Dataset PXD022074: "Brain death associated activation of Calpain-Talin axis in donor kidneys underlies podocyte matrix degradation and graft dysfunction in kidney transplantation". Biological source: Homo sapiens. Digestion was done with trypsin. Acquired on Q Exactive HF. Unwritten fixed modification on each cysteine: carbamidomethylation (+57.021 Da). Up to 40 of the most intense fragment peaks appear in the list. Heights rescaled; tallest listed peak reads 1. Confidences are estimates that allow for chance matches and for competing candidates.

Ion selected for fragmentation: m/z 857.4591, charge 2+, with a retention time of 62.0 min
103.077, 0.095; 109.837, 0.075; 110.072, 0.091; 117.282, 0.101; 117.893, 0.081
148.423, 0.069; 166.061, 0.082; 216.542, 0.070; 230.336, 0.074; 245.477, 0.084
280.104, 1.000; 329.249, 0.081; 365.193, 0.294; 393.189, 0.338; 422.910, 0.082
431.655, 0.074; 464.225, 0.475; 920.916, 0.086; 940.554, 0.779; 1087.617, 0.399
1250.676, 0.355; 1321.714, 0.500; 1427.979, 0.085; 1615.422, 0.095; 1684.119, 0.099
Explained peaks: 940.55 = y9, 1087.62 = y10 +F, 1250.68 = y11 +Y, 1321.71 = y12 +A, 166.06 = b1 +(+27.99)-H, 280.10 = b2 +N, 393.19 = b3 +I, 464.23 = b4 +A, 365.19 = a3, 110.07 = immonium H
ID: (+27.99)-HNIAYFPQIVSVAAR
Assignment confidence: 0.40
Alternatives: none of these [0.60]